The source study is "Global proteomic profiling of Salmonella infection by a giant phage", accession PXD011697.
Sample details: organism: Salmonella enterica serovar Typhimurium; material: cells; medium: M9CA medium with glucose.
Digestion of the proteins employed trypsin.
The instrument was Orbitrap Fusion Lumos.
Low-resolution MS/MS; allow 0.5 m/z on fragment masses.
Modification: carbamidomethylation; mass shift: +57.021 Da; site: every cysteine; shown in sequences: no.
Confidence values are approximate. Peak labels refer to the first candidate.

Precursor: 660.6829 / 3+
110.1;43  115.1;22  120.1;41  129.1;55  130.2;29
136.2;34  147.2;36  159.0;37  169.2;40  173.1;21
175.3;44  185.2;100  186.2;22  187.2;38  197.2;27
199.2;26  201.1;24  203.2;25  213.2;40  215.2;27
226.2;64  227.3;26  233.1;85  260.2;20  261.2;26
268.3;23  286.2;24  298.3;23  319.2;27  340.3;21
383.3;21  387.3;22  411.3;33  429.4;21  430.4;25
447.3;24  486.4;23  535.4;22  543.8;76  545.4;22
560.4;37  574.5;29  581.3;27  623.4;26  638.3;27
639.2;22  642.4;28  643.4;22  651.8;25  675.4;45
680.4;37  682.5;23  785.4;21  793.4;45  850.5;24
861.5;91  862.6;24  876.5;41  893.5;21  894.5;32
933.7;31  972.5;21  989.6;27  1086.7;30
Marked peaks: y1 +K = 147.2; y3 +TA = 319.2; y4 +Q = 447.3; y5 +L = 560.4; y6 +D = 675.4; y7 +W = 861.5; y8 +Q = 989.6; y9 +P = 1086.7; y9(2+) = 543.8; b2 +LV = 213.2; b6 = 623.4; b7 +G = 680.4; b8 +I = 793.4; b9 +T = 894.5; y1-18 = 129.1; y4-18 = 429.4; a2 = 185.2; a4 = 387.3; imm(H) = 110.1; imm(W) = 159.0; y7+i = 862.6
Likeliest peptide: LVMAHAGITPQWDLQTAK, 0.99
Calculated mass: 1979.0299 Da
Precursor mass error: -1.5 ppm
Observed mass: 1979.027 Da
Order not shown by the fragments: L1-V2, M3-A6, T16-A17